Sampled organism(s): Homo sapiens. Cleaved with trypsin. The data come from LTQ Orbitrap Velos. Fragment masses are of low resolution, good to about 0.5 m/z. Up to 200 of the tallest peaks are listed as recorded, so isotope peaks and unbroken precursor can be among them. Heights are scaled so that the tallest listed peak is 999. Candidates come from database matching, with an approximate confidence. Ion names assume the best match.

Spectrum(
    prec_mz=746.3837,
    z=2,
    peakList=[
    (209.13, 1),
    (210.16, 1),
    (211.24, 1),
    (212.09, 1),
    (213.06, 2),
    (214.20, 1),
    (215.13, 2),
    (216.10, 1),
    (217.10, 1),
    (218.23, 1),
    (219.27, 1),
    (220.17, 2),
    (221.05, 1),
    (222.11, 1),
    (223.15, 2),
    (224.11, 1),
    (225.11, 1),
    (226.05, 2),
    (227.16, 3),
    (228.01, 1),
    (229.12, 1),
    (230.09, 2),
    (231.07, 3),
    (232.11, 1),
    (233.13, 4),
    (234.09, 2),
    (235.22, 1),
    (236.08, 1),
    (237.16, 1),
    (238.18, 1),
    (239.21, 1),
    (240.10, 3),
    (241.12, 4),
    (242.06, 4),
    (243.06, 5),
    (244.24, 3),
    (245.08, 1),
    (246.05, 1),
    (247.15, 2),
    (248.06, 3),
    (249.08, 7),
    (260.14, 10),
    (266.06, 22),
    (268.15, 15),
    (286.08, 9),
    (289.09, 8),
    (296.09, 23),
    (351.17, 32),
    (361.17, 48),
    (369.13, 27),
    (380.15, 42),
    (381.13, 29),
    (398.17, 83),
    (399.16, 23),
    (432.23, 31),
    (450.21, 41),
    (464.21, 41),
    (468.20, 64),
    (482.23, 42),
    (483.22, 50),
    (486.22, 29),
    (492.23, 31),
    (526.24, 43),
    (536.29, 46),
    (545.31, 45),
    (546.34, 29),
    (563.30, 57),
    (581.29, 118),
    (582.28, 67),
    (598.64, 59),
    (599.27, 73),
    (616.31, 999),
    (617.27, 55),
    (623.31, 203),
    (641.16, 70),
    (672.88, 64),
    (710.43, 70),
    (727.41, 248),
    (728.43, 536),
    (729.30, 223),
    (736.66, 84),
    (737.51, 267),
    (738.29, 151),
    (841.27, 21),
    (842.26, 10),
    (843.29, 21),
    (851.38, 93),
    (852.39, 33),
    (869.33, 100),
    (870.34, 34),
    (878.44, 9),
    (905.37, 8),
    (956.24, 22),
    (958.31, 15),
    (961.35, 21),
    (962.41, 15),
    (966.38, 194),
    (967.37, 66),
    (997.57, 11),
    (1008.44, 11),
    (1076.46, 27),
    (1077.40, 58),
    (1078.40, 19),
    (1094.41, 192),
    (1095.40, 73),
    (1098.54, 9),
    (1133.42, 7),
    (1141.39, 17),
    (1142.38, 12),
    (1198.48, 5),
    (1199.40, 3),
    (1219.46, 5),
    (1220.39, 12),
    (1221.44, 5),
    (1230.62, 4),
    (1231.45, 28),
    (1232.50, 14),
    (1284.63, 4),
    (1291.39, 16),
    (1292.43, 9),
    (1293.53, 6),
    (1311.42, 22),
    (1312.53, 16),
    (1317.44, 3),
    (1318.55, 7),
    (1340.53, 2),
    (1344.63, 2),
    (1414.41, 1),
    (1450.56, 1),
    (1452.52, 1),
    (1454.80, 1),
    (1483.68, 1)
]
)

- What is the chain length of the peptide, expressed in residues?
  It contains 13 residues.

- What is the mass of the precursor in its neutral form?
  First m/z − 1.00728, then × 2: 1490.753 Da.

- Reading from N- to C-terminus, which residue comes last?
  Arginine [R].

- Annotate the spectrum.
  351.17 [y3 +GIR[Label:13C(6)]], 536.29 [y5 +GQ], 623.31 [y6 +S], 738.29 [y7 +D], 851.38 [y8 +I], 966.38 [y9 +D], 1094.41 [y10 +Q], 1231.45 [y11 +H], 616.31 [y11++], 672.88 [y12++ +L], 398.17 [b3 +FLH], 526.24 [b4 +Q], 641.16 [b5 +D], 869.33 [b7 +ID], 956.24 [b8 +S], 1311.42 [b12], 1076.46 [y10-H2O], 1077.40 [y10-NH3], 380.15 [b3-H2O], 841.27 [a7], 737.51 [p-H2O++], 399.16 [b3 isotope], 870.34 [b7 isotope], 967.37 [y9 isotope], 1078.40 [y10-NH3 isotope], 1095.40 [y10 isotope], 1232.50 [y11 isotope], 1312.53 [b12 isotope]

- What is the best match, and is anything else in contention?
  FLHQDIDSGQGIR[Label:13C(6)], 0.99

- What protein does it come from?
  Cation-independent mannose-6-phosphate receptor (IGF2R, P11717), residues 1053 to 1065.